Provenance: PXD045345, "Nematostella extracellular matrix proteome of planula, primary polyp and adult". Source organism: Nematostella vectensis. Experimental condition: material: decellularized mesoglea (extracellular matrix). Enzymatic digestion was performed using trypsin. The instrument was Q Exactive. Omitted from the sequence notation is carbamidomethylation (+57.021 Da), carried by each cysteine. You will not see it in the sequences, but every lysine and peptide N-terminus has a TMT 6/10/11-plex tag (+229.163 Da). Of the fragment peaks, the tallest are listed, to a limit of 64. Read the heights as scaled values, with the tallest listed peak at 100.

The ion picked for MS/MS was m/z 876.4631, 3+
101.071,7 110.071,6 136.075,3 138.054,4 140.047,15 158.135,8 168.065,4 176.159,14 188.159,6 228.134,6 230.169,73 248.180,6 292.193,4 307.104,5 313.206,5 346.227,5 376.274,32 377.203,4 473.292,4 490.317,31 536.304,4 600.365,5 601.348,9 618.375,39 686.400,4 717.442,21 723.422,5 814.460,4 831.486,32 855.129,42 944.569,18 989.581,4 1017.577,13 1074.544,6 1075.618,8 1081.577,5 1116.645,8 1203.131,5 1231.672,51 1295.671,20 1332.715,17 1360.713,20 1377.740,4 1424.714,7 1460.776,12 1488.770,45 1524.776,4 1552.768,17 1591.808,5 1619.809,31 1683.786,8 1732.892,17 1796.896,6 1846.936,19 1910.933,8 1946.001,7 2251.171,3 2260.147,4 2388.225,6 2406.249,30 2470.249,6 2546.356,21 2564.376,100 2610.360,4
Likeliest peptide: M[+15.9949]SMKEVDEQMLNVQNK
Match probability: 0.95
Modified residues: oxidation on M1
Elemental formula: C102[13C]12H194N25[15N]3O35S3
Calculated mass: 2626.3737 Da
Mass error: -2.4 ppm
Share of listed intensity explained: 66%
Interpreted peaks:
230.17: cleaved tag
1231.67: b7-64
1488.77: b9-64
855.13: precursor-64^3+
618.38: y3
376.27: y1
831.49: y5
1619.81: b10-64
490.32: y2
717.44: y4
1360.71: b8-64
1295.67: b7
1846.94: b12-64
944.57: y6
1732.89: b11-64
1552.77: b9
1332.72: y9
1017.58: b5-64
601.35: y3-17
1910.93: b12
1075.62: y7
1116.65: b6-64
101.07: immonium Q
1424.71: b8
1946.00: b13-64
1796.90: b11
600.37: y3-18
1081.58: b5
814.46: y5-17
473.29: y2-17
377.20: b1
1524.78: a9
2251.17: y15